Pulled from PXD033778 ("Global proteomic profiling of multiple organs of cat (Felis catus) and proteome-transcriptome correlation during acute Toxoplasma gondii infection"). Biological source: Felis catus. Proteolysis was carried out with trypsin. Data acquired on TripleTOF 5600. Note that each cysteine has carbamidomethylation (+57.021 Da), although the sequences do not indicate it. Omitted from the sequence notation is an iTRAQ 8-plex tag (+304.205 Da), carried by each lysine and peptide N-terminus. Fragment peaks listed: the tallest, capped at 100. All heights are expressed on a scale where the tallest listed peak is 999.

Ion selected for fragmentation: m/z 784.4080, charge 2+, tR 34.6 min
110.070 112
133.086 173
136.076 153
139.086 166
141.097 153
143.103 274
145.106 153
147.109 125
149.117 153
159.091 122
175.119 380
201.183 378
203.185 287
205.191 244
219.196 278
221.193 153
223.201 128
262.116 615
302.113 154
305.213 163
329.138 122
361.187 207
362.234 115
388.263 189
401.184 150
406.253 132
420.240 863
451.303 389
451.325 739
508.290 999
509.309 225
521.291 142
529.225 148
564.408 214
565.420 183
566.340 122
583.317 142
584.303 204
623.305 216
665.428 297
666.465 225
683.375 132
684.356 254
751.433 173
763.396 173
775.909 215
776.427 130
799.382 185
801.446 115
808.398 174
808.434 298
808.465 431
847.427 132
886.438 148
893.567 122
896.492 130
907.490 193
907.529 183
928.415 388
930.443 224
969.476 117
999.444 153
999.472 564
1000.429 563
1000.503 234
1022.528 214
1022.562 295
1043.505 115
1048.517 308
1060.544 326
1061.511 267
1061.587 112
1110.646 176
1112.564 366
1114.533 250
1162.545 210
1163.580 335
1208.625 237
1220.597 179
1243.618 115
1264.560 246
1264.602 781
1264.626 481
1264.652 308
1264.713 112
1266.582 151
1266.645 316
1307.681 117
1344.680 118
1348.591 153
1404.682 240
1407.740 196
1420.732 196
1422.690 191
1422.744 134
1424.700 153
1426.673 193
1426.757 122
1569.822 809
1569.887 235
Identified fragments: 175.119 y1; 508.290 y4; 623.305 y5; 1048.517 y8; 1162.545 y9; 406.253 b1; 683.375 b3; 1060.544 b6; 1043.505 b6-NH3; 136.076 immonium Y; 305.213 cleaved tag
Peptide: TNYYVDFSVR
How sure: fairly confident, 90%
Other candidates: none in contention
Theoretical neutral mass: 1566.7985 Da
Mass error: +1.9 ppm
Matched intensity: 13%
Bond coverage: 6 of 9
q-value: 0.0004
Neutral mass: 1566.801 Da
Residues the ladder does not order: Y4-V5, F7-V9